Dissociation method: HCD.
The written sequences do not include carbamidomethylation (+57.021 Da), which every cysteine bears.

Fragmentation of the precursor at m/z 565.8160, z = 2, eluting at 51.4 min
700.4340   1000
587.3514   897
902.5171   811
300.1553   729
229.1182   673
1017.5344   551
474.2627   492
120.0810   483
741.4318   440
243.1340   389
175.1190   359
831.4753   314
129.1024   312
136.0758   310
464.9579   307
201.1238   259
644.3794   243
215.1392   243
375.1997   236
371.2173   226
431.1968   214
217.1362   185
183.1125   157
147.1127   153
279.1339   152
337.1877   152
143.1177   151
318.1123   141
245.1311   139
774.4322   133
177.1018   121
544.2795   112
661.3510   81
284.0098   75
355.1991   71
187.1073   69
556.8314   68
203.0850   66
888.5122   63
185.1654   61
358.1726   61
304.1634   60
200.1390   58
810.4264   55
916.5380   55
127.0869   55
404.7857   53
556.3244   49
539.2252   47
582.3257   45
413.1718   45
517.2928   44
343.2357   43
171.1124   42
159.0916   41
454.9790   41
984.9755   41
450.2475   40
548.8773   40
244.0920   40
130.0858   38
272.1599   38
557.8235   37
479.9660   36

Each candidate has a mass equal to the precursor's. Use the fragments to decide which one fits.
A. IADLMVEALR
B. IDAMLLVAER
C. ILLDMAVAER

IDAMLLVAER (B). Compare the matched b and y ions: 6 for A, 13 for B and 5 for C.

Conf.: 0.99
Fragment assignments: 700.4340 y6; 587.3514 y5; 902.5171 y8; 300.1553 b3; 229.1182 b2; 1017.5344 y9; 474.2627 y4; 175.1190 y1; 831.4753 y7; 201.1238 a2; 375.1997 y3; 431.1968 b4; 217.1362 int(ML-CO); 143.1177 int(VA-CO); 318.1123 int(DAM); 245.1311 int(ML); 544.2795 b5; 203.0850 int(AM); 358.1726 y3-NH3; 304.1634 y2; 171.1124 int(VA); 272.1599 a3